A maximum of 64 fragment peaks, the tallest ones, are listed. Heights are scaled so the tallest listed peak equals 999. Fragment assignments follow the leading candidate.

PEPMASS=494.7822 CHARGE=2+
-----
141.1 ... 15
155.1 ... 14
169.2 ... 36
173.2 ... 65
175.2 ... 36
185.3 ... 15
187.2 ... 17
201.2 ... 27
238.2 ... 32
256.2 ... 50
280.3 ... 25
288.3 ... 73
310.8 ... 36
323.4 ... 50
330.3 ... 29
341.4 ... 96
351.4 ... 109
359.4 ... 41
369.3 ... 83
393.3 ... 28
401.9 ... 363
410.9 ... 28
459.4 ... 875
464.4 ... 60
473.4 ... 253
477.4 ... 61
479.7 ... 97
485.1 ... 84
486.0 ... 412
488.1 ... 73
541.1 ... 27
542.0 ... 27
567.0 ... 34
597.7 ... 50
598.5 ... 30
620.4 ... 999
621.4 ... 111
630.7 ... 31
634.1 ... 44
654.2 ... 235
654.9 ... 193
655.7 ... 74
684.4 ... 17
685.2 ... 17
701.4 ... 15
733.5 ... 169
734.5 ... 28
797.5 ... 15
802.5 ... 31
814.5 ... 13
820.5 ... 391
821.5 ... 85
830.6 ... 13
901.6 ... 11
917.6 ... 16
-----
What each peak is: 175.2 is y1 +R | 288.3 is y2 +I | 359.4 is y3 +A | 473.4 is y4 +N | 620.4 is y5 +F | 310.8 is y5++ | 733.5 is y6 +I | 820.5 is y7 +S | 410.9 is y7++ | 459.4 is y8++ +P | 169.2 is b2 +AP | 256.2 is b3 +S | 369.3 is b4 +I | 701.4 is b7 +FNA | 341.4 is y3-H2O | 802.5 is y7-H2O | 401.9 is y7-H2O++ | 238.2 is b3-H2O | 351.4 is b4-H2O | 684.4 is b7-NH3 | 797.5 is b8-NH3 | 141.1 is a2 | 486.0 is prec-H2O++ | 621.4 is y5 13C | 734.5 is y6 13C | 821.5 is y7 13C
Best candidate: APSIFNAIR [very strong]
Mass error: -0.3 ppm
Explained intensity: 75%
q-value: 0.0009
Observed mass: 987.550 Da
Residues the ladder does not order: none

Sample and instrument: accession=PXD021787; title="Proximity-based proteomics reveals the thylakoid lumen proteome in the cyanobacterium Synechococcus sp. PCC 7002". Organisms in this study: Synechococcus sp. and Picosynechococcus sp. PCC 7002. The sample: strain: PCC 7002; material: cells; medium: A+ medium, 37 °C, continuous light; treatment: biotin-phenol 2.5 mM 30 min then H2O2 10 mM 1 min (APEX2 labelling); extract: streptavidin enrichment of biotinylated proteins, on-bead trypsin digest. Enzyme used for proteolysis: trypsin. Instrument | Q Exactive HF-X. Fragment masses are of low resolution, good to about 0.5 m/z.